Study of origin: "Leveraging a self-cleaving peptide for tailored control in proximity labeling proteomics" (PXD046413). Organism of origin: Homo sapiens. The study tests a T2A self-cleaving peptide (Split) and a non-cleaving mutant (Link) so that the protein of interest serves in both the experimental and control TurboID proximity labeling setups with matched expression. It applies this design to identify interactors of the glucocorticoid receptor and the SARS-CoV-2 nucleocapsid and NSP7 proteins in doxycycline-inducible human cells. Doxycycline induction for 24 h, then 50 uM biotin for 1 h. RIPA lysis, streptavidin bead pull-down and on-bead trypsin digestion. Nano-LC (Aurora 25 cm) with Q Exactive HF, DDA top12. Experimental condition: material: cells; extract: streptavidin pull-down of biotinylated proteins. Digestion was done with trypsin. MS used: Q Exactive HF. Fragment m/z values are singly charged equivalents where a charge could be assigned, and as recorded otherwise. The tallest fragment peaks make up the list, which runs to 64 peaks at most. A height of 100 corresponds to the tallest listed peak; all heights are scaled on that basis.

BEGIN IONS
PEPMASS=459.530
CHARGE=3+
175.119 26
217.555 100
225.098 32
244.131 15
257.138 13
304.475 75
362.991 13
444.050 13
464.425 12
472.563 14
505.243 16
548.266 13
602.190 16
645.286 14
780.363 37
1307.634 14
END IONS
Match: SHM[Oxidation]DDLNSENAK
Estimated confidence: strong
PTMs: oxidation on M3; Elemental formula: C53H85N17O24S; Explained intensity: 18%; Taxon: Homo sapiens; Neutral mass: 1375.568 Da
Assignments: 225.098 b2, 548.266 y5, 602.190 b5, 645.286 y11²⁺